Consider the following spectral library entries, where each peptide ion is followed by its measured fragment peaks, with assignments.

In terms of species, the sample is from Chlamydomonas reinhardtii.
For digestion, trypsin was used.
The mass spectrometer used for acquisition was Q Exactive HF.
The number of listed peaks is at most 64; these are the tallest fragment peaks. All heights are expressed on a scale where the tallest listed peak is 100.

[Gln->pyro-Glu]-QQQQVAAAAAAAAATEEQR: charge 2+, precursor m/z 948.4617
peak 146.092 2
peak 154.121 1
peak 175.119 7 (y(1))
peak 200.137 2 (int(QV-CO))
peak 212.220 6
peak 213.121 2
peak 222.086 2 (b(2)-H2O)
peak 228.133 1 (int(QV))
peak 240.097 13 (b(2))
peak 257.124 18 (int(QQ))
peak 284.158 3
peak 286.149 1 (y(2)-NH3)
peak 299.172 2 (int(QVA))
peak 303.177 11 (y(2))
peak 311.170 3
peak 340.162 2 (a(3))
peak 351.129 3 (b(3)-NH3)
peak 356.191 3 (int(QQV))
peak 368.155 29 (b(3))
peak 385.182 15 (int(QQQ))
peak 427.231 3 (int(QQVA))
peak 432.220 8 (y(3))
peak 462.161 3
peak 468.219 3 (a(4))
peak 479.187 9 (b(4)-NH3)
peak 481.242 1
peak 496.214 67 (b(4))
peak 533.232 2
peak 550.260 4
peak 561.262 9 (y(4))
peak 567.288 12 (a(5))
peak 578.256 6 (b(5)-NH3)
peak 595.282 79 (b(5))
peak 649.297 5 (b(6)-NH3)
peak 662.309 15 (y(5))
peak 666.319 48 (b(6))
peak 681.355 3
peak 715.332 2 (y(6)-H2O)
peak 720.333 2 (b(7)-NH3)
peak 733.346 24 (y(6))
peak 737.356 32 (b(7))
peak 804.383 30 (y(7))
peak 808.392 22 (b(8))
peak 857.417 3 (y(8)-H2O)
peak 875.420 36 (y(8))
peak 879.431 14 (b(9))
peak 928.438 2 (y(9)-H2O)
peak 946.458 42 (y(9))
peak 1017.494 53 (y(10))
peak 1021.502 3 (b(11))
peak 1070.526 3 (y(11)-H2O)
peak 1082.476 2
peak 1088.531 59 (y(11))
peak 1141.570 2
peak 1159.568 56 (y(12))
peak 1212.603 2 (y(13)-H2O)
peak 1230.606 54 (y(13))
peak 1283.634 3 (y(14)-H2O)
peak 1301.642 100 (y(14))
peak 1339.718 10
peak 1347.754 5
peak 1400.709 17 (y(15))
peak 1468.687 4
peak 1528.791 2
Est. probability: 0.99